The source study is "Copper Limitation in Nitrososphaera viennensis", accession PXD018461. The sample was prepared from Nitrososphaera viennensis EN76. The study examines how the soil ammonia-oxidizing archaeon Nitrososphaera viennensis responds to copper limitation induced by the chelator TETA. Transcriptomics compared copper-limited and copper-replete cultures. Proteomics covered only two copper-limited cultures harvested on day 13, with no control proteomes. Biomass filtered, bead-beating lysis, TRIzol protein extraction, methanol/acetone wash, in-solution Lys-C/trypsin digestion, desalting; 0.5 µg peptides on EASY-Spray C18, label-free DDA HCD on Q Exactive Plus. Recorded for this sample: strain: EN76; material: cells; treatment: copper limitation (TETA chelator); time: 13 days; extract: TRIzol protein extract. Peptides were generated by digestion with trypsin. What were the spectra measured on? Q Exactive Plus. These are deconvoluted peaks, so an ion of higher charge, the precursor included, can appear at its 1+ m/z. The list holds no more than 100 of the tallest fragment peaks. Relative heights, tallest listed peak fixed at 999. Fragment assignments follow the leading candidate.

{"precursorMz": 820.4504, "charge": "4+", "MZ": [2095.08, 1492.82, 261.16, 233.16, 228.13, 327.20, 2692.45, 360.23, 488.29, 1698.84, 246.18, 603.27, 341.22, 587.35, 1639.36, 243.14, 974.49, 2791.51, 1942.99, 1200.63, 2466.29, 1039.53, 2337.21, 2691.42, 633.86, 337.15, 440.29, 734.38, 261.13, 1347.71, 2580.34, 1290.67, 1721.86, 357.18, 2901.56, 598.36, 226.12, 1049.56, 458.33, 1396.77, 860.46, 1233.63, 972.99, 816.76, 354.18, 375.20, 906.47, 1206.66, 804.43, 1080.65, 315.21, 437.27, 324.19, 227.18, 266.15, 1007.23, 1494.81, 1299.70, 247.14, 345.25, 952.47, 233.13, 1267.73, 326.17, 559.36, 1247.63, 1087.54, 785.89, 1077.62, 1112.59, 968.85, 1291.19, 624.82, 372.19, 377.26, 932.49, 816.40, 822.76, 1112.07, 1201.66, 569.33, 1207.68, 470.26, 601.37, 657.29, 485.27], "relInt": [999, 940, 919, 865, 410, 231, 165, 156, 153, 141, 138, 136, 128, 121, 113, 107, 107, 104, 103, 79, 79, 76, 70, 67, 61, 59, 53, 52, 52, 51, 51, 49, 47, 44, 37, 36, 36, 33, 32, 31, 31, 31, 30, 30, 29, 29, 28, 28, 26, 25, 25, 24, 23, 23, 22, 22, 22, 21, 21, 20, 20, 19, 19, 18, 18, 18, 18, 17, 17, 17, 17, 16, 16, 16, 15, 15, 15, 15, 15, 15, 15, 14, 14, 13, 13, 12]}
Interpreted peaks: 246.18 (y(2)), 345.25 (y(3)), 458.33 (y(4)), 327.20 (y(8) 3+), 1080.65 (y(9)), 633.86 (y(11) 2+), 1492.82 (y(13)), 804.43 (y(14) 2+), 1721.86 (y(15)), 2095.08 (y(18)), 1112.07 (y(19) 2+), 2337.21 (y(20)), 2466.29 (y(21)), 1233.63 (y(21) 2+), 822.76 (y(21) 3+), 860.46 (y(22) 3+), 2692.45 (y(23)), 2791.51 (y(24)), 261.16 (b(2)), 360.23 (b(3)), 488.29 (b(4)), 587.35 (b(5)), 1039.53 (y(18)-NH3 2+), 2901.56 (y(25)-H2O), 243.14 (b(2)-H2O), 569.33 (b(5)-H2O), 233.16 (a(2)), 559.36 (a(5)), 227.18 (int(II)), 228.13 (int(VQ)), 341.22 (int(LVQ)), 354.18 (int(ENK-H2O)), 357.18 (int(IEN)), 372.19 (int(ENK)), 440.29 (int(LVQV)), 470.26 (int(IIEN)), 603.27 (int(PYIND))
Plausible peptides:
- FLVQVIIENKPYINDPEGETIHRDLVVK [secure, 99%]
Precursor error: +0.4 ppm; Taxon: Nitrososphaera viennensis